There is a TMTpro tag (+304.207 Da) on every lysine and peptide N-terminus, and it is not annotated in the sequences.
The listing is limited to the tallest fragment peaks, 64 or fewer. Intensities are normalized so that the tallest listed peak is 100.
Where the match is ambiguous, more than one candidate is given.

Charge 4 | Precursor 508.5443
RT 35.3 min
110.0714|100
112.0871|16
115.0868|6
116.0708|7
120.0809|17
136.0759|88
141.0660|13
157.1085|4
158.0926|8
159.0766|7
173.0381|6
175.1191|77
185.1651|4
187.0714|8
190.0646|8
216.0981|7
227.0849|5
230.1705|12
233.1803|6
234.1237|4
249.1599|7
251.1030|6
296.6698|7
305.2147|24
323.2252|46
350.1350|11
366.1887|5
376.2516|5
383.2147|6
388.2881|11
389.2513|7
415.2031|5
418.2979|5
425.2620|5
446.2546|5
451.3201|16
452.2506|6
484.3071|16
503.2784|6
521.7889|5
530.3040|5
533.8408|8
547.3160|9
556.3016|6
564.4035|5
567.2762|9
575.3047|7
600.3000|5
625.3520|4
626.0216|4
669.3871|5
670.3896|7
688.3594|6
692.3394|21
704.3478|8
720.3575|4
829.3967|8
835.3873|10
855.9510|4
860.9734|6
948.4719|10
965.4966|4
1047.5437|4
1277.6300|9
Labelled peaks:
y1 175.1191
y4^2+ 296.6698
y7 965.4966
b3^2+ 484.3071
b4^2+ 533.8408
y1-H2O 157.1085
y1-NH3 158.0926
y4-NH3 575.3047
y5-NH3 704.3478
y6-NH3 835.3873
y7-NH3 948.4719
y8-NH3 1047.5437
y10-NH3 1277.6300
R-NH3 immonium 112.0871
F immonium 120.0809
cleaved tag 305.2147
Candidate peptides:
1. KTEVLMENFRR	0.90
Formula: C77[13C]14H153N21[15N]4O24S
Calculated mass: 2030.1592 Da
Error: -5.5 ppm
Share of listed intensity explained: 30%
Measured neutral mass: 2030.148 Da

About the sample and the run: The material is from Homo sapiens. Recorded for this sample: strain: LNCaP; material: nuclear lysate. Protease for the digest: trypsin. Acquired on Orbitrap Exploris 480 with HCD.